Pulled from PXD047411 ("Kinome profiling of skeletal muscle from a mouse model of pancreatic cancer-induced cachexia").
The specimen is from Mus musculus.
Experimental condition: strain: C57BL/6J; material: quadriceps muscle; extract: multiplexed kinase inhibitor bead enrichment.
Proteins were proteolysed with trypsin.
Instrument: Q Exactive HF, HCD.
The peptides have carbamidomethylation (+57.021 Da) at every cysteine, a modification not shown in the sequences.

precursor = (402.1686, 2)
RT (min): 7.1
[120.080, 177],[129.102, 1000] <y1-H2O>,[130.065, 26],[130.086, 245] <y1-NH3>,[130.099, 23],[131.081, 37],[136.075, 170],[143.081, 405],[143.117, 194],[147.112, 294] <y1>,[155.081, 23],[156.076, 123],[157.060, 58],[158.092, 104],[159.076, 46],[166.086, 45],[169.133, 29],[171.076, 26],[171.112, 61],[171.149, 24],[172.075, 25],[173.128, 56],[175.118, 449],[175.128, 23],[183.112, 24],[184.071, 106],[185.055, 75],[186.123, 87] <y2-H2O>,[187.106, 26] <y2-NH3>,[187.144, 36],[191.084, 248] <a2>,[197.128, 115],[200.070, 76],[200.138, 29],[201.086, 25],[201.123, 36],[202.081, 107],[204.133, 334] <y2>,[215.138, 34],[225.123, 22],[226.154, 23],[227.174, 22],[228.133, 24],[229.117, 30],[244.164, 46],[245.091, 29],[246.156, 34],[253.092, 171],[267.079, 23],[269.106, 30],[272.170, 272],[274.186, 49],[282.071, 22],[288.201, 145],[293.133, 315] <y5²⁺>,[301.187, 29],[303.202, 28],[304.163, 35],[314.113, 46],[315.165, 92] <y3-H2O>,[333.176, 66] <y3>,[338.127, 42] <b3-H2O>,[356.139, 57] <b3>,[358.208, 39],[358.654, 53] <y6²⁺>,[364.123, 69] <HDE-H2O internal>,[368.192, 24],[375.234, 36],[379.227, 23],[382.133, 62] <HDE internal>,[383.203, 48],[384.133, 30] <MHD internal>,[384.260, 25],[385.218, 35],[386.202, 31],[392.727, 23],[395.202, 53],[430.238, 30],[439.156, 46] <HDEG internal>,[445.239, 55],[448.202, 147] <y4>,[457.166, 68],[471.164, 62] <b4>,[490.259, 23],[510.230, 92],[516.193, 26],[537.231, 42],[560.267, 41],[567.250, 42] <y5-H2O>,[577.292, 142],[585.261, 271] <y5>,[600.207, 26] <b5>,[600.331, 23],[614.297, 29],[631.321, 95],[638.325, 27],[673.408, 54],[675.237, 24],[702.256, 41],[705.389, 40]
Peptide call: SMHDEGK [99%]
Modifications: none
Explained intensity: 42%
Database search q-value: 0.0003
From protein: Titin (Ttn, A2ASS6)
Residues: 13764-13770
Taxon: Mus musculus
Neutral mass: 802.323 Da